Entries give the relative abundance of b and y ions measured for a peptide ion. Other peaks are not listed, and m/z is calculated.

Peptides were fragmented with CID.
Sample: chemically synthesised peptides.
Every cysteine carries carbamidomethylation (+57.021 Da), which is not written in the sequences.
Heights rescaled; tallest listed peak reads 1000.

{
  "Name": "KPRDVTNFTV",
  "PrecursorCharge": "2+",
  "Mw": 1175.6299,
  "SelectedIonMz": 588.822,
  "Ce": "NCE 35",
  "ions": [[219.134, 60, "y2"], [366.202, 20, "y3"], [382.256, 20, "b3"], [406.225, 30, "b7^2"], [479.759, 380, "b8^2"], [480.245, 130, "y4"], [497.283, 60, "b4"], [524.775, 10, "y9^2"], [530.283, 1000, "b9^2"], [596.352, 30, "b5"], [680.361, 30, "y6"], [697.399, 30, "b6"], [795.388, 10, "y7"], [811.442, 90, "b7"], [951.489, 20, "y8"], [958.510, 130, "b8"], [1048.542, 60, "y9"]]
}

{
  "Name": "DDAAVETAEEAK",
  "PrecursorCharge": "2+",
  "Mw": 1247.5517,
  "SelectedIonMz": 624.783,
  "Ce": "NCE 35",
  "ions": [[218.150, 30, "y2"], [231.061, 80, "b2"], [302.098, 240, "b3"], [347.193, 60, "y3"], [373.135, 410, "b4"], [472.204, 530, "b5"], [476.235, 190, "y4"], [509.756, 60, "y10^2"], [547.272, 170, "y5"], [567.270, 10, "y11^2"], [601.246, 170, "b6"], [648.320, 240, "y6"], [702.294, 100, "b7"], [773.331, 130, "b8"], [777.362, 1000, "y7"], [876.431, 640, "y8"], [902.374, 70, "b9"], [947.468, 190, "y9"], [1018.505, 60, "y10"], [1031.416, 80, "b10"], [1102.453, 120, "b11"]]
}

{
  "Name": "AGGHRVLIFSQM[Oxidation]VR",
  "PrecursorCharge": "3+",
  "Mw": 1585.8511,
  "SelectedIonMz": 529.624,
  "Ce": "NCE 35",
  "ions": [[175.119, 60, "y1"], [240.127, 50, "b5^2"], [274.187, 100, "y2"], [275.144, 100, "y4^2"], [289.662, 150, "b6^2"], [318.660, 100, "y5^2"], [323.146, 50, "b4"], [346.204, 910, "b7^2"], [392.195, 460, "y6^2"], [402.746, 1000, "b8^2"], [421.223, 170, "y3"], [448.737, 100, "y7^2"], [476.280, 550, "b9^2"], [479.247, 100, "b5"], [505.279, 20, "y8^2"], [519.796, 470, "b10^2"], [549.281, 390, "y4"], [554.813, 20, "y9^2"], [578.316, 140, "b6"], [583.825, 130, "b11^2"], [632.863, 120, "y10^2"], [636.313, 980, "y5"], [657.343, 240, "b12^2"], [691.400, 410, "b7"], [701.393, 80, "y11^2"], [706.877, 150, "b13^2"], [729.904, 140, "y12^2"], [758.414, 60, "y13^2"], [783.382, 960, "y6"], [804.484, 520, "b8"], [896.466, 210, "y7"], [951.552, 90, "b9"], [1009.550, 20, "y8"], [1038.584, 10, "b10"]]
}

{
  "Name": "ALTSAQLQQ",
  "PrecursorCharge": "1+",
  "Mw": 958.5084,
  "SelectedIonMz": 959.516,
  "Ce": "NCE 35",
  "ions": [[388.219, 20, "y3"], [444.245, 40, "b5"], [516.278, 90, "y4"], [572.304, 250, "b6"], [587.315, 30, "y5"], [674.347, 90, "y6"], [685.388, 850, "b7"], [775.394, 130, "y7"], [813.446, 1000, "b8"]]
}

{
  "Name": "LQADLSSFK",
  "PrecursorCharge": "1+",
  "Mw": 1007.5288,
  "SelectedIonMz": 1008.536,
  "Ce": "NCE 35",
  "ions": [[294.181, 50, "y2"], [313.187, 30, "b3"], [381.213, 180, "y3"], [428.214, 90, "b4"], [468.245, 460, "y4"], [541.298, 120, "b5"], [581.329, 1000, "y5"], [628.330, 100, "b6"], [696.356, 410, "y6"], [715.362, 110, "b7"], [767.393, 670, "y7"], [862.430, 320, "b8"], [895.452, 60, "y8"]]
}